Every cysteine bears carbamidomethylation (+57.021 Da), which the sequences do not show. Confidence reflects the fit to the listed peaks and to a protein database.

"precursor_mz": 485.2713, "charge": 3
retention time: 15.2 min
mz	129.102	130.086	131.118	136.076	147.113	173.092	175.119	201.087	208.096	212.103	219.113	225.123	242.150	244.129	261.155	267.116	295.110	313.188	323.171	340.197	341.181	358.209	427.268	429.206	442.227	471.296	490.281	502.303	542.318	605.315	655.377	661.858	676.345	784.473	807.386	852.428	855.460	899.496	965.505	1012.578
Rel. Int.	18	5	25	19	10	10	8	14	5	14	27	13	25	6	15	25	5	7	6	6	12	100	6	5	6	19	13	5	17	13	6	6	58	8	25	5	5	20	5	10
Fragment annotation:
y1-H2O 129.102
y1-NH3 130.086
y1 147.113
int AE-CO 173.092
int AE 201.087
int PN 212.103
b2-NH3 225.123
b2 242.150
y2-NH3 244.129
y2 261.155
b3 313.188
y3-H2O 340.197
y3-NH3 341.181
y3 358.209
int K(+114.04)AL 427.268
b4 442.227
y4 471.296
y11-H2O^2 661.858
y6 784.473
y7 899.496
b8-H2O 965.505
y8 1012.578
Candidates:
1. LQAEIDK(+114.04)ALPNK - 99%
Modified residues: a diglycine remnant of ubiquitin on K7 | Monoisotopic mass: 1452.7936 Da | Share of listed intensity explained: 55% | Backbone bonds with an ion: 9 of 11 | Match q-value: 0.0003 | Species: Mus musculus

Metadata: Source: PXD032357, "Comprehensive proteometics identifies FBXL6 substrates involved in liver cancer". Organism: Mus musculus. Conditions of this sample: material: liver tissue; health: normal tissue. Peptides were produced with trypsin as the protease. Data were collected with HCD fragmentation on Orbitrap Fusion.